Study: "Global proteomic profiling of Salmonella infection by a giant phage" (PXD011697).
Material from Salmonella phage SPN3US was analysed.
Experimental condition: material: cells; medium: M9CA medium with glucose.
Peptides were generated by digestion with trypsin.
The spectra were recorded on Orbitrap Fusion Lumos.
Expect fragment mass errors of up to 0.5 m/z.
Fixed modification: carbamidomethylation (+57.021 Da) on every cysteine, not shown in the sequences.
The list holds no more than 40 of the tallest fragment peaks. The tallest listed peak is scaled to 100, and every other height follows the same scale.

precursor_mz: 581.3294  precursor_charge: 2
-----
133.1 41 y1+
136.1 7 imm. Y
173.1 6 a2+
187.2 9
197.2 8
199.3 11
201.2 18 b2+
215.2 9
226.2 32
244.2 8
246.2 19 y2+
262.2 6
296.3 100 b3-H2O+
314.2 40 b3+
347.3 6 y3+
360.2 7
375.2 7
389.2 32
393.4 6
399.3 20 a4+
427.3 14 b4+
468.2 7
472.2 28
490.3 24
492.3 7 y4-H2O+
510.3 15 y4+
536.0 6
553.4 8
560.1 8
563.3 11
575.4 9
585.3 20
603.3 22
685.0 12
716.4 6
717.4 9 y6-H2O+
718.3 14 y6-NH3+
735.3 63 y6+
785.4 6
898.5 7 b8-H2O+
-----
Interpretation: LSIIPQYTLN, near certain
Calculated mass: 1160.6441 Da; Precursor error: +0.1 ppm; Share of listed intensity explained: 56%; Backbone bonds with an ion: 7 of 9; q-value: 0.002; Peptide ends: one end was not made by the enzyme; Order not shown by the fragments: L1-S2, P5-Q6